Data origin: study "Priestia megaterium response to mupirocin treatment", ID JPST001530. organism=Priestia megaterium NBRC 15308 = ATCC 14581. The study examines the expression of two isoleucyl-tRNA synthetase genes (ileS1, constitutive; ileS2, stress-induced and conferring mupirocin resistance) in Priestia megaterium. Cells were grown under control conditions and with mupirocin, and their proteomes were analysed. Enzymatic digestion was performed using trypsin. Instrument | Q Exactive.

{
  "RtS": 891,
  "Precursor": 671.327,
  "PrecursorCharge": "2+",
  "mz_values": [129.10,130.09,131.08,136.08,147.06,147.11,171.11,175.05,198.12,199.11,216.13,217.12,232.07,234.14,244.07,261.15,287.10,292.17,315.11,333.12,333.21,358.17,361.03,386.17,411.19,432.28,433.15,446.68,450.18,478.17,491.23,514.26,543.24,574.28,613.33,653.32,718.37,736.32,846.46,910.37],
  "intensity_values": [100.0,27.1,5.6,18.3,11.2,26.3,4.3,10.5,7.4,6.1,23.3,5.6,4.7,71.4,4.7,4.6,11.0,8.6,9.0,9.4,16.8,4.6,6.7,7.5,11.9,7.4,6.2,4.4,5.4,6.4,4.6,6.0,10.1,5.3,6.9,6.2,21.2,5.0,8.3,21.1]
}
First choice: ACGTYKGNDVVSK
Confidence: confident, 99%
Elemental formula: C56H92N16O20S
Explained intensity: 79%
Cleavages seen: 9 of 12
Observed mass: 1340.639 Da
Residues the ladder does not order: A1-C2, G7-D9
Assigned peaks:
- y1-H2O, 129.10
- y2, 234.14
- y1-NH3, 130.09
- y1, 147.11
- y2-H2O, 216.13
- y7, 718.37
- b9, 910.37
- imm(Y), 136.08
- y3, 333.21
- a2, 147.06
- internal GND, 287.10
- b2, 175.05
- b4, 333.12
- b4-H2O, 315.11
- internal YK, 292.17
- y8, 846.46
- internal GNDV, 386.17
- y4, 432.28
- b5-H2O, 478.17
- y2-NH3, 217.12
- b3, 232.07
- b9-H2O^2, 446.68